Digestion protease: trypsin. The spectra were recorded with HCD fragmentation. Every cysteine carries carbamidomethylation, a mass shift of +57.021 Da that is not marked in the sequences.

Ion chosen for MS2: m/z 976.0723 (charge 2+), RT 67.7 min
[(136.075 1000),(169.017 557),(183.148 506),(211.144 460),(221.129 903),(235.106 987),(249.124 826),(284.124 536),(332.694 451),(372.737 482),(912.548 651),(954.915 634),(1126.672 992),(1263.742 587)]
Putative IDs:
#1 TFVNILHTIPLIVVESR (good, 90%)
Modifications: none
Formula: C91H151N23O24
Error: -0.1 ppm
Backbone bonds with an ion: 4 of 16
Observed mass: 1950.130 Da
Explained peaks:
[(136.075 1000) <?>,(169.017 557) <?>,(183.148 506) <IP-28 internal>,(211.144 460) <IP internal>,(221.129 903) <a2>,(235.106 987) <?>,(249.124 826) <b2>,(284.124 536) <?>,(332.694 451) <?>,(372.737 482) <?>,(912.548 651) <y8>,(954.915 634) <?>,(1126.672 992) <y10>,(1263.742 587) <y11>]